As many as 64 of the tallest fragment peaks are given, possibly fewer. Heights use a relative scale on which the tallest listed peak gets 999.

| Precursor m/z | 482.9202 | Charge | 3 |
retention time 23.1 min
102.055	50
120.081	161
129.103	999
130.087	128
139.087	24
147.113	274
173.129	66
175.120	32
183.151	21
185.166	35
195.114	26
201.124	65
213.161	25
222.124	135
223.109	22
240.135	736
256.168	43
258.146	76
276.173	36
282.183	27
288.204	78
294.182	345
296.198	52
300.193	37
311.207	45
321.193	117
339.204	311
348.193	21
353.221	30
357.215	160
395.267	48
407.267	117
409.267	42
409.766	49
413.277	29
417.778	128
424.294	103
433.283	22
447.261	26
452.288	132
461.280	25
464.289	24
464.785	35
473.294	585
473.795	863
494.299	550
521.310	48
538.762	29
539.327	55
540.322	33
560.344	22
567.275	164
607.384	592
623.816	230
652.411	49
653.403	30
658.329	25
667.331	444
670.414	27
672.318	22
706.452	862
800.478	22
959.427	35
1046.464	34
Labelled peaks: imm. E = 102.055; a2+ = 173.129; y1+ = 175.120; b2+ = 201.124; y2+ = 288.204; b3-H2O+ = 296.198; b4-H2O+ = 353.221; y9++ = 538.762; y10++ = 567.275; y11++ = 623.816; y12-H2O++ = 658.329; y12++ = 667.331
Top hit: ISLGGMRDEAEIR [fairly confident, 90%]
PTMs: none; Monoisotopic mass: 1445.7297 Da; Explained intensity: 13%; Bond coverage: 6 of 12; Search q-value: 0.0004; Observed mass: 1445.739 Da
Another precursor seems to contribute: EKVISLFK [z=2] - y1+ = 147.113; b2+ = 258.146; y2+ = 294.182; b3+ = 357.215; y3+ = 407.267; y4+ = 494.299; y5+ = 607.384; b6+ = 670.414; y6+ = 706.452

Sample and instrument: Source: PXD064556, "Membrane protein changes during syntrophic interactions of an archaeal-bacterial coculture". Species listed for the study: Nitratidesulfovibrio vulgaris str. Hildenborough and Methanococcus maripaludis S2. Sample details: material: whole cells; medium: CCMA medium, anaerobic, 37 °C; time: stationary phase. Protease for the digest: trypsin. The measurements used Orbitrap Exploris 480 as the mass spectrometer and HCD for fragmentation.